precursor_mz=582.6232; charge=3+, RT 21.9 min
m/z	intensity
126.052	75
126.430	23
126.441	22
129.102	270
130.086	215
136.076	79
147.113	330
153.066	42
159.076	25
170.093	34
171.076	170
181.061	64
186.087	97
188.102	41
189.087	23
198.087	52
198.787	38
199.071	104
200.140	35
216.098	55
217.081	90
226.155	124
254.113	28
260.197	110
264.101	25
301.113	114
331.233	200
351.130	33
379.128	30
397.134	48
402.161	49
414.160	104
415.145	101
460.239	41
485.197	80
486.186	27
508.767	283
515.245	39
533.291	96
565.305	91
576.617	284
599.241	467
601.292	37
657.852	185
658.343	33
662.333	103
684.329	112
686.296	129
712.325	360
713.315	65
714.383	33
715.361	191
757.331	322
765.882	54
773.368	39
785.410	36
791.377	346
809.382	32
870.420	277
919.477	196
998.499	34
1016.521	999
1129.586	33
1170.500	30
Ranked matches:
#1 QSTDANLPKEESDAIK, probability 0.99
Modifications: none | Elemental formula: C72H120N20O30 | Precursor error: -0.1 ppm | Explained intensity: 80% | Bond coverage: 12 of 15 | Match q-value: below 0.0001 | Protein match: Biotin carboxylase (SMACR_09567, A0A8S8ZG96) | Location: 2080-2095 | Precursor neutral mass: 1744.848 Da | Residues the ladder does not order: Q1-S2, A5-N6, S12-D13
Labelled peaks: 1016.521 = y9; 599.241 = b6-H2O; 712.325 = b7-H2O; 791.377 = y7; 147.113 = y1; 576.617 = precursor-H2O(3+); 508.767 = y9(2+); 129.102 = y1-H2O; 130.086 = y1-NH3; 331.233 = y3; 919.477 = y8; 715.361 = y13(2+); 657.852 = y12(2+); 171.076 = internal ST-H2O; 686.296 = internal PKEESD; 226.155 = internal PK; 301.113 = internal DAN; 260.197 = y2; 199.071 = b2-NH3; 414.160 = b4-H2O; 662.333 = y6; 415.145 = b4-NH3; 186.087 = internal AN; 533.291 = y5; 565.305 = y10(2+); 217.081 = internal TD; 485.197 = b5-H2O; 713.315 = b7-NH3; 216.098 = b2; 765.882 = y14(2+); 198.087 = b2-H2O; 402.161 = internal TDAN; 188.102 = a2; 460.239 = y8(2+); 773.368 = y7-H2O; 998.499 = y9-H2O; 809.382 = b8-H2O; 486.186 = b5-NH3; 189.087 = internal ST

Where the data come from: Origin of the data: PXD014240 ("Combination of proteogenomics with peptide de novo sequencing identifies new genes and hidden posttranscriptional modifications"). This one is from Sordaria macrospora. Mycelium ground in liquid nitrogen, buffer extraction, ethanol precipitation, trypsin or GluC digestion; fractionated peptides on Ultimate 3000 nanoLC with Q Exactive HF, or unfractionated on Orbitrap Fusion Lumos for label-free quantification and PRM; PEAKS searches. Experimental condition: strain: R19027 (wild type); genotype: wild type; genome: PRJNA391581; material: mycelium; time: 7 days; medium: BMM liquid medium; method: trypsin digestion, pH 8. Enzymatic digestion was performed using trypsin.